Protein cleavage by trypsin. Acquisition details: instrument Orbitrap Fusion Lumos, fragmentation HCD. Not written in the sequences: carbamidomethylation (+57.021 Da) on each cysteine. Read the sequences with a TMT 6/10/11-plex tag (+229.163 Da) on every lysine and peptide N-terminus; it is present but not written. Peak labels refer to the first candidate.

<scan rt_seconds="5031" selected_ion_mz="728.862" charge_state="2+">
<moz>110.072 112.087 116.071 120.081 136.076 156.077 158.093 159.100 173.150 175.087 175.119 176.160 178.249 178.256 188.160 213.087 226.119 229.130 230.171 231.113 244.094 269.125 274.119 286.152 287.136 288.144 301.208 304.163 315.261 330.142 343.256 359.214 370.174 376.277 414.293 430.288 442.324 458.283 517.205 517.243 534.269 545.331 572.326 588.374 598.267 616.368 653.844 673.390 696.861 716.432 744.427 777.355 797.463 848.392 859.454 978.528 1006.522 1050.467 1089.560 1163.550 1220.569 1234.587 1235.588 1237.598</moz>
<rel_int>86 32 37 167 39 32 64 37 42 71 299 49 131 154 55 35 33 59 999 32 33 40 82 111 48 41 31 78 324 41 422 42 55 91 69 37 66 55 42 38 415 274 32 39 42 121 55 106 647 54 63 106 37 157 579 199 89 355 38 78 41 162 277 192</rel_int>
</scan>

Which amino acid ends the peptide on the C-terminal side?
That is arginine (R).

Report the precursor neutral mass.
1455.709 Da, found by subtracting 1.00728 from the m/z and multiplying the difference by 2.

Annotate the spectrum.
112.087	immonium R-NH3
120.081	immonium F
158.093	y1-NH3
175.119	y1
230.171	cleaved tag
244.094	int. GAD
286.152	y2-H2O
287.136	y2-NH3
304.163	y2
315.261	a1
343.256	b1
534.269	y4-CH4SO
545.331	b2
588.374	a3
598.267	y4
616.368	b3
673.390	b4
696.861	precursor-CH4SO²⁺
716.432	a5
744.427	b5
777.355	y7-CH4SO
848.392	y8-CH4SO
859.454	b6
978.528	a7
1006.522	b7
1050.467	y9-CH4SO
1089.560	b8-CH4SO

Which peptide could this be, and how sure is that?
IW(ox)AGADFM(ox)ER - 90%

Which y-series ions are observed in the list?
y1, y2 and y4.

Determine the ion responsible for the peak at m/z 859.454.
At m/z 859.454: b6, corresponding to the first 6 residues (IWAGAD), charge 1+.

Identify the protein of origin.
NADH-quinone oxidoreductase subunit C (nuoC, B8FRK5), residues 102 to 111.

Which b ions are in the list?
b1, b2, b3, b4, b5, b6 and b7.